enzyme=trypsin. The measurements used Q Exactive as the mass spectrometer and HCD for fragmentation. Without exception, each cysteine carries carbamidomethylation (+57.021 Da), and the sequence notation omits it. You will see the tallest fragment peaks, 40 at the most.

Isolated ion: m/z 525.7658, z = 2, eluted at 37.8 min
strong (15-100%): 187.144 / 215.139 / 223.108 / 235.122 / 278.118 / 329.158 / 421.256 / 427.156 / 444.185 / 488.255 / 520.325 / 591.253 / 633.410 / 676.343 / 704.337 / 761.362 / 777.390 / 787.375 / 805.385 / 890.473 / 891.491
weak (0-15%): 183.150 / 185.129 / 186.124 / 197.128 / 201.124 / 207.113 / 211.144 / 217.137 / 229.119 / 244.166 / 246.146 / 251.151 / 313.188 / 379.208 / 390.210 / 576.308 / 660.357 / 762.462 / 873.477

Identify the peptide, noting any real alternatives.
RGDDFITLN, probability 99%

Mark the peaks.
187.144 → int IT-CO
197.128 → int IT-H2O
215.139 → int IT
229.119 → y2-NH3
246.146 → y2
329.158 → b3
427.156 → b4-NH3
444.185 → b4
591.253 → b5
676.343 → a6
704.337 → b6
777.390 → a7
787.375 → b7-H2O
805.385 → b7